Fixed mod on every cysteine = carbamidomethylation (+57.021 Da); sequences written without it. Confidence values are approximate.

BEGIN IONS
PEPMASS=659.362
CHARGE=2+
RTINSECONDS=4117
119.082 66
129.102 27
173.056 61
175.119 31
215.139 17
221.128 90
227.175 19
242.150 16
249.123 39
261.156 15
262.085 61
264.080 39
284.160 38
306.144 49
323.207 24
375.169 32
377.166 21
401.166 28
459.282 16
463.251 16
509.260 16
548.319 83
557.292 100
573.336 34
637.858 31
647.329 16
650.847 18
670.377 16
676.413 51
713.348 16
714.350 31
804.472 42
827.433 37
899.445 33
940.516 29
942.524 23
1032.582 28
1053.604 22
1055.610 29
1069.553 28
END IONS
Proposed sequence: (carb)-ELDLQKPIYR
Match confidence: strong
PTMs: carbamylation on the N-terminus; Elemental formula: C59H96N16O18; Monoisotopic mass: 1316.7089 Da; Bond coverage: 7 of 9; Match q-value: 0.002; Protein's organism: Phaffia rhodozyma; Precursor neutral mass: 1316.709 Da; Stretches of unproven order: P7-Y9
Peaks accounted for: 175.119 is y1, 548.319 is y4, 676.413 is y5, 804.472 is y6, 459.282 is y7++, 1032.582 is y8, 573.336 is y9++, 173.056 is b1, 401.166 is b3, 650.847 is prec-NH3++

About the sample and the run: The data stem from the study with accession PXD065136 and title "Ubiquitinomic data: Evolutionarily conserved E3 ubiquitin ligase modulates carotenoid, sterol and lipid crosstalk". Sample species: Phaffia rhodozyma. Sample details: strain: CBS 6938; genotype: wild type; material: cells; time: 12 h culture; extract: K-ε-GG ubiquitin remnant peptide enrichment. The proteins underwent trypsin digestion. Note that the data were acquired on Q Exactive HF-X with HCD fragmentation.